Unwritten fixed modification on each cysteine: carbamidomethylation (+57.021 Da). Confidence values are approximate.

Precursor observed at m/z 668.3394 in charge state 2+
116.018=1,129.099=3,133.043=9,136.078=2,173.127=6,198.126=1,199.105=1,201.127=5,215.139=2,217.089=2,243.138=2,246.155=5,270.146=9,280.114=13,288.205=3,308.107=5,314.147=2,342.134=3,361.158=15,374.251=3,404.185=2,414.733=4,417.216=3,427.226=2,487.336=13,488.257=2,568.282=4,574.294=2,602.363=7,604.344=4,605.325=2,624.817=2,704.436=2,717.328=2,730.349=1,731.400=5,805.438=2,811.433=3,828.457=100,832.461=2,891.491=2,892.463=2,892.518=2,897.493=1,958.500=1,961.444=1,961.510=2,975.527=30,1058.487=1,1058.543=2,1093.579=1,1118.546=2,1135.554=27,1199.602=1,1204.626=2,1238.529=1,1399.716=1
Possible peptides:
* SLCFPEDIKAR, 99%
Elemental formula: C58H94N16O18S; Theoretical neutral mass: 1334.6653 Da; Mass error: -0.8 ppm; Cleavages seen: 9 of 10; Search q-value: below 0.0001; Precursor neutral mass: 1334.664 Da
Explained peaks: 133.04 immonium C(cam), 173.13 a2, 201.13 b2, 246.16 y2, 280.11 int(CF-CO), 308.11 int(CF), 361.16 b3, 374.25 y3, 414.73 y7++, 487.34 y4, 568.28 y9++, 602.36 y5, 624.82 y10++, 731.40 y6, 811.43 y7-NH3, 828.46 y7, 958.50 y8-NH3, 975.53 y8, 1118.55 y9-NH3, 1135.55 y9

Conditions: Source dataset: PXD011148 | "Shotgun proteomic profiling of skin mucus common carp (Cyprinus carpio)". The material is from Cyprinus carpio. Sample details: material: skin mucus; treatment: Ichthyophthirius multifiliis exposure by cohabitation; time: 9 days post-exposure; group: exposed 9 days. Digest: trypsin. MS instrument: TripleTOF 5600.